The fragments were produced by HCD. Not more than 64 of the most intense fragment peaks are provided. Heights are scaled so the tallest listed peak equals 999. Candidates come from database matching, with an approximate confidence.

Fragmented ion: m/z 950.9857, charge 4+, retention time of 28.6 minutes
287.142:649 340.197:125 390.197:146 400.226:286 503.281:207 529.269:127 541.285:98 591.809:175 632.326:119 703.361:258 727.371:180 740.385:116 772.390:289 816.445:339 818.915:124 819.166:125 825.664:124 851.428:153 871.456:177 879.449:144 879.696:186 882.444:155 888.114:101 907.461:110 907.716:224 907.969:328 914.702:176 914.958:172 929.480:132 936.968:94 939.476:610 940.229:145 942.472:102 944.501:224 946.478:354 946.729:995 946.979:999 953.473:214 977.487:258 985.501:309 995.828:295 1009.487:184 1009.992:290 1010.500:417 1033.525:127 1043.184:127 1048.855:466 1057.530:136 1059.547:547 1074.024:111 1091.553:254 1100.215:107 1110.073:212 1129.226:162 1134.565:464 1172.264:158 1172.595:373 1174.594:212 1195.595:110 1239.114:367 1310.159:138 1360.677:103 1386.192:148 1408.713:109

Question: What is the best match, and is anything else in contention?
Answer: (+42.01)-MLLEKDVNPGGKEETPGQRPAVTETHQLAELNEK (0.99)

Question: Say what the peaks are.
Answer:
946.979	precursor-NH3++++ M+1
946.729	precursor-NH3++++
287.142	b2
939.476	y26+++
1059.547	y19++
1048.855	y29+++
1134.565	y31+++
1172.595	y32+++ M+1
1239.114	y22++
946.478	precursor-H2O++++
816.445	y7
907.969	y33++++ M+1
985.501	b8
995.828	b27+++
772.390	b6
400.226	b3
977.487	y27+++
703.361	y6
1091.553	y30+++
944.501	y8
907.716	y33++++
1174.594	y21++
503.281	y4
879.696	y32++++ M+1
727.371	b13++
871.456	b7
591.809	y10++
1172.264	y32+++
390.197	y3
879.449	y32++++
1310.159	b24++
529.269	b4
1033.525	b28+++
340.197	int PGGK
632.326	y5
907.461	b25+++
1408.713	y26++
1100.215	b30+++
1360.677	b25++
888.114	y24+++
541.285	y9++